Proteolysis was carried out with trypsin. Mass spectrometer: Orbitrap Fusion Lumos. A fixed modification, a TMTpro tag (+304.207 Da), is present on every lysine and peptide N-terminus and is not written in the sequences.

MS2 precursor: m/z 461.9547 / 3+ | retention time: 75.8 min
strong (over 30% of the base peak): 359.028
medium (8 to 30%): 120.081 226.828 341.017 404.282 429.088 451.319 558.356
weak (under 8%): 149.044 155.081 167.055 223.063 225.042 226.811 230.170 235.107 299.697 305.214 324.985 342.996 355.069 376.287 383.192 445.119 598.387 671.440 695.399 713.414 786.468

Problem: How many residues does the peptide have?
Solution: Number of residues: 7.

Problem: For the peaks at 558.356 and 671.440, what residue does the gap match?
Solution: Gap of 113.084 observed, consistent with residue mass 113.084 for leucine or isoleucine (L/I).

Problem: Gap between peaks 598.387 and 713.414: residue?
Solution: Difference 115.027, in line with aspartate (D) (residue mass 115.027).

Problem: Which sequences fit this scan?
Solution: VPGLDFK
How sure: firm, 98%
Also possible: none

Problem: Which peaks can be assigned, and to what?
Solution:
F immonium: 120.081
y2^2: 299.697
cleaved tag: 305.214
a1: 376.287
int PGLD: 383.192
b1: 404.282
y1: 451.319
b3: 558.356
y2: 598.387
b4: 671.440
y3-H2O: 695.399
y3: 713.414
b5: 786.468

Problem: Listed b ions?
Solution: b1, b3, b4 and b5.

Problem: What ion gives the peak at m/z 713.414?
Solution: m/z 713.414 is y3: the last 3 residues (DFK), charge 1+.